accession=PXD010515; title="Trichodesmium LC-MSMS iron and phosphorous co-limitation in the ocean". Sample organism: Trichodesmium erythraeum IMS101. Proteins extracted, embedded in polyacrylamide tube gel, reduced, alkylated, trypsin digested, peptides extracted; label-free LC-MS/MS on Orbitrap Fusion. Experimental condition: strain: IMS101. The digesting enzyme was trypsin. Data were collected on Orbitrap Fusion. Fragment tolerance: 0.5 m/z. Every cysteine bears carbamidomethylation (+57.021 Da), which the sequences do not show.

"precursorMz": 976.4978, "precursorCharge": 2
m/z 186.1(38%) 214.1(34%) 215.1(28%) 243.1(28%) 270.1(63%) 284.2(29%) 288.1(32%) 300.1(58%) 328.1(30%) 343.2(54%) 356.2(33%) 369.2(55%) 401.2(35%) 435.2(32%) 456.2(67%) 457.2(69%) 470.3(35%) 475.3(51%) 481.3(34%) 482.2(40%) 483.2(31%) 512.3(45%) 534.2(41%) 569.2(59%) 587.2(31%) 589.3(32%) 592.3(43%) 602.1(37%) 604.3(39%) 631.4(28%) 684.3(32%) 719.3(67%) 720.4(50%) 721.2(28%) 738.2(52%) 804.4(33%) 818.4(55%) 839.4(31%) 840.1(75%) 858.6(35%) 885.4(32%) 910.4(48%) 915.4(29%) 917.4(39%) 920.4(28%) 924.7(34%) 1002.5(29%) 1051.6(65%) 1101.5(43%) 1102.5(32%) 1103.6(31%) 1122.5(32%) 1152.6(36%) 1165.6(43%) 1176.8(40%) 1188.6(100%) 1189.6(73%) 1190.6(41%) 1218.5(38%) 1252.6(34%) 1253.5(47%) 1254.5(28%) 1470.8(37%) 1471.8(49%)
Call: SSIIDALSTM[Oxidation]VVDETQVK - 99%
Modifications: oxidation on M10 | Molecular formula: C82H142N20O32S | Monoisotopic mass: 1950.9820 Da | Precursor mass error: -0.5 ppm | Matched intensity: 21% | Cleavages seen: 10 of 17 | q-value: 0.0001 | Protein match: Glyceraldehyde-3-phosphate dehydrogenase (Tery_3274, Q10ZD8) | Protein positions: 291-308 | Precursor neutral mass: 1950.981 Da | Residues the ladder does not order: S1-I3, D5-A6, T9-M10, T15-K18
Assigned peaks: 270.1 b(3)-H2O, 288.1 b(3), 356.2 y(3)-H2O, 401.2 b(4), 475.3 y(4), 569.2 b(6)-H2O, 587.2 b(6), 604.3 y(5), 719.3 y(6), 818.4 y(7), 917.4 y(8), 1165.6 y(10), 1252.6 y(11)